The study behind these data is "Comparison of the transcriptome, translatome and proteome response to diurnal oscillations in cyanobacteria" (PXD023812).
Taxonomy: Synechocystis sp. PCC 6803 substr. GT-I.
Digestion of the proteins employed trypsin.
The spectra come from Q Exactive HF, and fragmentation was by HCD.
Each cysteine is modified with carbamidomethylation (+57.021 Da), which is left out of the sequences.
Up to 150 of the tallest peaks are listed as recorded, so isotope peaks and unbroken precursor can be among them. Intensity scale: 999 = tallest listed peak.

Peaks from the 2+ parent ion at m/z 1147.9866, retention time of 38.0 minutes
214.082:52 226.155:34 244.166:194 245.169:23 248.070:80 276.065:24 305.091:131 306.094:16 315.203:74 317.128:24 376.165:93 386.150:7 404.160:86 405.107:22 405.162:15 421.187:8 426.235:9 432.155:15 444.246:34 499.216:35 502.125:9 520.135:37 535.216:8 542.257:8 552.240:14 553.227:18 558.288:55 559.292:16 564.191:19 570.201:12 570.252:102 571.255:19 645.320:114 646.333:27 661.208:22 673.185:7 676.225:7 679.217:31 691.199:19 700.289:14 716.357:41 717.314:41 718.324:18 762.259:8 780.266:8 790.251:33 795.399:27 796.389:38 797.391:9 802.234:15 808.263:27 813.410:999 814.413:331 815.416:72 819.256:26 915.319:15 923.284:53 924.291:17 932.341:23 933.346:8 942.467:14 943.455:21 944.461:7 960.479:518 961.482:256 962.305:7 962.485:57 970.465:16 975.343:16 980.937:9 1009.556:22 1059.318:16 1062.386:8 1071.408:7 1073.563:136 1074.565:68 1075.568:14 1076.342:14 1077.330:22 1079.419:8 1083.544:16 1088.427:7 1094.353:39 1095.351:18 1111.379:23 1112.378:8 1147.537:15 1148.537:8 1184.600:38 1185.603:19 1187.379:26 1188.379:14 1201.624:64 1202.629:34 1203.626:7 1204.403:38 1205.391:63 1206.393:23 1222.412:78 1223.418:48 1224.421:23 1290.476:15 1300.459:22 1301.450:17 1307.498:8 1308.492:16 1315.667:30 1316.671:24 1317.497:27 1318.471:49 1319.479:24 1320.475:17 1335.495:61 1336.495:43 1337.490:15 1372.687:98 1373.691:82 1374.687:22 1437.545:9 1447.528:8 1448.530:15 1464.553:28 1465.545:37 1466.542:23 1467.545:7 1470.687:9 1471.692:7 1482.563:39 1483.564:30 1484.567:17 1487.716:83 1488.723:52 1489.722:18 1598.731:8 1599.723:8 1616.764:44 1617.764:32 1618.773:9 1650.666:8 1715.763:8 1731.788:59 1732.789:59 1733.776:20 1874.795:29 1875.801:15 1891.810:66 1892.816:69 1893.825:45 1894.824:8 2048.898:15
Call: SCGVCDEDGNQIFPASNEAPK
Est. probability: 99%
Modified residues: only the fixed ones
Formula: C93H143N27O37S2
Matched intensity: 88%
Cleavages seen: 18 of 20
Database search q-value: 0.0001
Source protein: CobW protein (cobW, Q55822)
Protein positions: 52-72
Precursor neutral mass: 2293.959 Da
Residues whose order the peaks leave open: S1-C2, P20-K21
Ions assigned:
- y2, 244.17
- y3, 315.20
- y4, 444.25
- y5, 558.29
- y6, 645.32
- y7, 716.36
- y8, 813.41
- y9, 960.48
- y10, 1073.56
- y11, 1201.62
- y12, 1315.67
- y13, 1372.69
- y14, 1487.72
- y15, 1616.76
- y16, 1731.79
- y17, 1891.81
- b2, 248.07
- b3, 305.09
- b4, 404.16
- b5, 564.19
- b6, 679.22
- b7, 808.26
- b8, 923.28
- b10, 1094.35
- b11, 1222.41
- b12, 1335.50
- b13, 1482.56
- b15, 1650.67
- y2-H2O, 226.16
- y4-H2O, 426.24
- y8-H2O, 795.40
- y8-NH3, 796.39
- y9-H2O, 942.47
- y9-NH3, 943.46
- y11-NH3, 1184.60
- y14-NH3, 1470.69
- y17-NH3, 1874.80
- b4-H2O, 386.15
- b6-H2O, 661.21
- b7-H2O, 790.25
- b9-H2O, 962.31
- b10-H2O, 1076.34
- b10-NH3, 1077.33
- b11-H2O, 1204.40
- b11-NH3, 1205.39
- b12-NH3, 1318.47
- b13-H2O, 1464.55
- b13-NH3, 1465.55
- a4, 376.17
- a7, 780.27
- a12, 1307.50
- internal CD, 276.07
- internal CGV, 317.13
- internal CDE, 405.11
- internal GVCD, 432.16
- internal PASNE, 499.22
- internal CDED, 520.14
- internal PASNEA, 570.25
- y2 isotope, 245.17
- b3 isotope, 306.09
- b4 isotope, 405.16
- y5 isotope, 559.29
- internal PASNEA isotope, 571.26
- y8-NH3 isotope, 797.39
- y8 isotope, 814.41
- y8 2nd isotope, 815.42
- b8 isotope, 924.29
- y9-NH3 isotope, 944.46
- y9 isotope, 961.48
- y9 2nd isotope, 962.49
- y10 isotope, 1074.57
- y10 2nd isotope, 1075.57
- b10 isotope, 1095.35
- y11-NH3 isotope, 1185.60
- y11 isotope, 1202.63
- y11 2nd isotope, 1203.63
- b11-NH3 isotope, 1206.39
- b11 isotope, 1223.42
- b11 2nd isotope, 1224.42
- y12 isotope, 1316.67
- b12-NH3 isotope, 1319.48
- b12-NH3 2nd isotope, 1320.48
- b12 isotope, 1336.50
- b12 2nd isotope, 1337.49
- y13 isotope, 1373.69
- y13 2nd isotope, 1374.69
- b13-NH3 isotope, 1466.54
- b13-NH3 2nd isotope, 1467.55
- y14-NH3 isotope, 1471.69
- b13 isotope, 1483.56
- b13 2nd isotope, 1484.57
- y14 isotope, 1488.72
- y14 2nd isotope, 1489.72
- y15 isotope, 1617.76
- y15 2nd isotope, 1618.77
- y16 isotope, 1732.79
- y17-NH3 isotope, 1875.80
- y17 isotope, 1892.82
- y17 2nd isotope, 1893.83
- y17 3rd isotope, 1894.82